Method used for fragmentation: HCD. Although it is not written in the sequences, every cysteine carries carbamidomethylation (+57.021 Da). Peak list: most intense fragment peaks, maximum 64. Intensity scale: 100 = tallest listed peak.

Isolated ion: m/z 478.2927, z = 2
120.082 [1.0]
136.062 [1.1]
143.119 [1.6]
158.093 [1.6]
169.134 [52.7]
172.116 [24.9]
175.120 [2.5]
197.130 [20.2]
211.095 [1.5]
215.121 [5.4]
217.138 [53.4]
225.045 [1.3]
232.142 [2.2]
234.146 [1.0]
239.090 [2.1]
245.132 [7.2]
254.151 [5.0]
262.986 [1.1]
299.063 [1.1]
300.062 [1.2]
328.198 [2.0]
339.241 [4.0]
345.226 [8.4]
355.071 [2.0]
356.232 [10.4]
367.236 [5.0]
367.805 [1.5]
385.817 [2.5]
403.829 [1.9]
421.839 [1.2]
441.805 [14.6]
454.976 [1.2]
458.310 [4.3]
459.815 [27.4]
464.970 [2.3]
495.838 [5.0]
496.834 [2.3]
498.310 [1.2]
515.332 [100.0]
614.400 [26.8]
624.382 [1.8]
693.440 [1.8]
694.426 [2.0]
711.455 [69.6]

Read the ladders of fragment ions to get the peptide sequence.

The precursor, m/z 478.2927 with charge state 2+, has neutral mass 954.571 Da.

y series (read from the C-terminus; start 19.018, water plus a proton):
y1 175.120: +156.102 = R
y2 232.142: +57.022 = G
y3 345.226: +113.084 = L/I
y4 458.310: +113.084 = L/I
y5 515.332: +57.022 = G
y6 614.400: +99.068 = V
y7 711.455: +97.055 = P
MH+ exceeds the last y ion by 244.12, corresponding to maybe F + P, or L/I + M; order not shown

The steps fix <gap 244.12>PVGLLGR, where a mass stands for residues that they leave open. L is written for L/I.

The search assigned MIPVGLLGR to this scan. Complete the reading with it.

244.12 = MI (calculated 244.125)
Peptide mass: 954.568 Da (calculated).

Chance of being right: 0.99
Annotation:
y1-NH3	158.093
int. PV-CO	169.134
y1	175.120
int. PV	197.130
a2	217.138
y2	232.142
b2	245.132
int. PVG	254.151
y3-NH3	328.198
y3	345.226
y7(2+)	356.232
int. IPVG	367.236
y4	458.310
y5-NH3	498.310
y5	515.332
y6	614.400
y7-NH3	694.426
y7	711.455